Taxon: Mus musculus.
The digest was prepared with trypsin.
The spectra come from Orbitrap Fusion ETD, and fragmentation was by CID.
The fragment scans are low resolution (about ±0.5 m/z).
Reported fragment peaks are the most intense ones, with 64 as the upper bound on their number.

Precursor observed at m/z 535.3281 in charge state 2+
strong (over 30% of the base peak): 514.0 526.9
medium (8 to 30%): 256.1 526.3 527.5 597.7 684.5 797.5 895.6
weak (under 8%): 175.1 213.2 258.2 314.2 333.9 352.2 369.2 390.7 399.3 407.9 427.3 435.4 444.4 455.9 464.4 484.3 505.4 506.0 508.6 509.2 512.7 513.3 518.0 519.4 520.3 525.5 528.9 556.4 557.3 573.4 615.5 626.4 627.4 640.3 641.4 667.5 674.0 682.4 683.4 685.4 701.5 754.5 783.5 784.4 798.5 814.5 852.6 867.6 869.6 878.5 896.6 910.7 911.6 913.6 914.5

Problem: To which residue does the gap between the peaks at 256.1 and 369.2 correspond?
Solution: A gap of 113.1 fits leucine or isoleucine (L/I), residue mass 113.1.

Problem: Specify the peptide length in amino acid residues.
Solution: 9 residues in total.

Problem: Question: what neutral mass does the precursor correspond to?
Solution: 1068.642 Da, which is the difference m/z − 1.00728 multiplied by 2.

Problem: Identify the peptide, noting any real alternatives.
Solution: SPALKERIR
Estimated confidence: very high, 98%

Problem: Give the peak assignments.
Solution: {"y_1": 175.1, "b_3": 256.1, "b_4": 369.2, "y_6++": 407.9, "y_3-NH3": 427.3, "y_3": 444.4, "parent-H2O++": 526.3, "y_4-NH3": 556.4, "y_4-NH3 M+1": 557.3, "y_4": 573.4, "b_6": 626.4, "b_6 M+1": 627.4, "y_5-NH3": 684.5, "y_5-NH3 M+1": 685.4, "y_5": 701.5, "y_6-NH3": 797.5, "y_6-NH3 M+1": 798.5, "b_8-NH3": 878.5, "b_8": 895.6, "b_8 M+1": 896.6}

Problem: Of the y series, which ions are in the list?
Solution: y1, y3, y4, y5 and y6.

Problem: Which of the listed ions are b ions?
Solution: b3, b4, b6 and b8.